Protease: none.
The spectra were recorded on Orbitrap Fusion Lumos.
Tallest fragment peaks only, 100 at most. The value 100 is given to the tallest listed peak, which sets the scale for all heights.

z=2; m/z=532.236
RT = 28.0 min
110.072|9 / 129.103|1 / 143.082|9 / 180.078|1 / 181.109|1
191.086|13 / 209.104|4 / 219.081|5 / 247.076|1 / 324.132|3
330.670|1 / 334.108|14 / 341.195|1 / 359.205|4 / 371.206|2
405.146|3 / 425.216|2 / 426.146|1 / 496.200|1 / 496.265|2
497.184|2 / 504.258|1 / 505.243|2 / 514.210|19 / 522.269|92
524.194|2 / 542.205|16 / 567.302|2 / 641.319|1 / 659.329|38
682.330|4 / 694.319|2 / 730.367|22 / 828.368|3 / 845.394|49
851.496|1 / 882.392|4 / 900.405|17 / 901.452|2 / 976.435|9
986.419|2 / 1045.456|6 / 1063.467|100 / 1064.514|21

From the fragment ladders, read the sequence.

The precursor at m/z 532.236, charge 2+, has a neutral mass of 1062.457 Da.

The y ladder begins at 19.018 (water plus a proton) and is read from the C-terminus:
y? 425.216: +406.198 = an unresolved gap
y? 522.269: +97.053 = P
y? 659.329: +137.060 = H
y? 730.367: +71.038 = A
y? 845.394: +115.027 = D
y? 976.435: +131.041 = M
The gap from the last y ion to the whole peptide (MH+) is 87.03, which corresponds to S

b series, reading in from the N-terminus, initial value a proton (1.007):
b2 219.081: +218.074 = a gap (could be A + M(+15.99), or M + S, in either order)
b3 334.108: +115.027 = D
b4 405.146: +71.038 = A
b5 542.205: +137.059 = H
b? 882.392: +340.187 = an unresolved gap
Remaining mass between the last b ion and MH+ - H2O: 163.06 = Y

Joining the ladders at b 882.392 and y 425.216: 243.14 = a gap (could be D + K, or R + S, in either order)

What the steps support is SMDAHP{243.14}Y; they leave the rest open.

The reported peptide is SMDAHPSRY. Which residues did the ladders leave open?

The gap of 243.14 is SR, calculated 243.133.
Calculated mass 1062.455 Da; observed 1062.457 Da.

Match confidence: 99%
Fragment ions:
1063.467: p
522.269: y4
845.394: y7
659.329: y5
730.367: y6
514.210: a5
542.205: b5
334.108: b3
191.086: a2
110.072: imm H
976.435: y8
219.081: b2
882.392: b8
209.104: internal AH
324.132: internal DAH
828.368: y7-NH3
405.146: b4
505.243: y4-NH3
425.216: y3
524.194: b5-H2O
341.195: internal PSR
504.258: y4-H2O
181.109: internal AH-CO
641.319: y5-H2O
247.076: internal MD